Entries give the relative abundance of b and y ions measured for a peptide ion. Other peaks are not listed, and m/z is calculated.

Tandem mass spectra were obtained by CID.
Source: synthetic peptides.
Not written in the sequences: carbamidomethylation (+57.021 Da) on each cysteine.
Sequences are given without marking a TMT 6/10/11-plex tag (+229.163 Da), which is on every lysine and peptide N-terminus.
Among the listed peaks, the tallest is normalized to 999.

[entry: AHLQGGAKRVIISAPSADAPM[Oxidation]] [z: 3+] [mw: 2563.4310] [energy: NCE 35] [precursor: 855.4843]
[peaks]
263.106|60 (y2), 334.143|10 (y3), 679.409|10 (b4), 689.428|10 (b9^2), 704.292|20 (y7), 736.430|20 (b5), 738.962|40 (b10^2), 795.504|90 (b11^2)
886.501|30 (y15^2), 895.562|30 (b13^2), 931.080|150 (b14^2), 1023.123|30 (b16^2), 1058.641|60 (b17^2), 1116.155|549 (b18^2), 1151.673|999 (b19^2)
$$$$

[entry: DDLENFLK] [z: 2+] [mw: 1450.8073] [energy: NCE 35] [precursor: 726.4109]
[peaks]
345.197|410 (b1), 375.739|20 (y4^2), 376.276|430 (y1), 460.224|999 (b2), 489.360|320 (y2), 573.308|190 (b3), 636.428|230 (y3), 702.351|480 (b4)
750.471|430 (y4), 816.394|220 (b5), 879.514|240 (y5), 963.462|340 (b6), 992.598|849 (y6), 1076.546|390 (b7), 1107.625|460 (y7)
$$$$

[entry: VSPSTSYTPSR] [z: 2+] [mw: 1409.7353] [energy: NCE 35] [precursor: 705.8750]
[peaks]
329.239|430 (b1), 359.204|100 (y3), 416.271|390 (b2), 460.251|50 (y4), 600.355|60 (b4), 623.315|60 (y5), 710.347|30 (y6), 788.435|130 (b6)
811.394|50 (y7), 898.427|50 (y8), 951.498|210 (b7), 995.479|669 (y9), 1052.546|500 (b8), 1082.511|999 (y10), 1236.631|110 (b10)
$$$$

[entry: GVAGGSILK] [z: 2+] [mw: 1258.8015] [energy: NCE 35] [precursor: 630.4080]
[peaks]
287.192|400 (b1), 376.276|759 (y1), 386.260|629 (b2), 457.297|529 (b3), 489.360|559 (y2), 514.319|230 (b4), 571.340|180 (b5), 602.444|220 (y3)
658.372|350 (b6), 689.476|210 (y4), 746.497|270 (y5), 771.456|519 (b7), 803.519|759 (y6), 874.556|999 (y7), 884.540|569 (b8), 973.624|160 (y8)
$$$$